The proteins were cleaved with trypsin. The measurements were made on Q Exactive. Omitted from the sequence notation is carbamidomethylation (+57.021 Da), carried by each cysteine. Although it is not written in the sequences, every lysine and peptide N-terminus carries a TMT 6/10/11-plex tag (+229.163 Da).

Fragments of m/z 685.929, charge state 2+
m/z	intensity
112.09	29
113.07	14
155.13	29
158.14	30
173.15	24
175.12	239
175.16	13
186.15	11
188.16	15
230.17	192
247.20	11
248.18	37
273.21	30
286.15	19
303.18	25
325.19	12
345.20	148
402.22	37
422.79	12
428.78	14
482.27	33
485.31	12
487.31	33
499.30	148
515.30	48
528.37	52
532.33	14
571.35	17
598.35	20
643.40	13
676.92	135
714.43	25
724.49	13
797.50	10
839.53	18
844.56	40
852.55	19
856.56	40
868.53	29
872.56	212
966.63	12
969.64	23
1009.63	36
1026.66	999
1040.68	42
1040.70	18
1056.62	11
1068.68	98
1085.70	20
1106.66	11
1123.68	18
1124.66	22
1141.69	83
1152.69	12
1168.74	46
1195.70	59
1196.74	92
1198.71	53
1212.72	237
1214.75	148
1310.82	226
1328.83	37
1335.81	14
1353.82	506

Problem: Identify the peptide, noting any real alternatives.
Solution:
- DGLKPVQR, 99%

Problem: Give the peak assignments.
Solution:
imm. R-NH3 112.09
y1 175.12
cleaved tag 230.17
y2-NH3 286.15
y2 303.18
internal-PVQ 325.19
b1 345.20
b2 402.22
y5++ 428.78
y4-NH3 482.27
a3 487.31
y4 499.30
b3 515.30
internal-GLK 528.37
p-H2O++ 676.92
y5-NH3 839.53
a4 844.56
y5 856.56
b4 872.56
y6 969.64
y7-NH3 1009.63
y7 1026.66
a6 1040.68
b6 1068.68
a7 1168.74
b7 1196.74

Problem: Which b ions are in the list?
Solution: b1, b2, b3, b4, b6 and b7.

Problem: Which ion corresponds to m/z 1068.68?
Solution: Ion: b6. m/z: 1068.68. Corresponds to the first 6 residues (DGLKPV), charge 1+.

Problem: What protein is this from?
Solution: DNA topoisomerase 4 subunit A (parC, P0C1U9), residues 36 to 43 (not unique: other genes encoding it, 2).

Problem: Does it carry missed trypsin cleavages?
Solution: Missed sites: 0.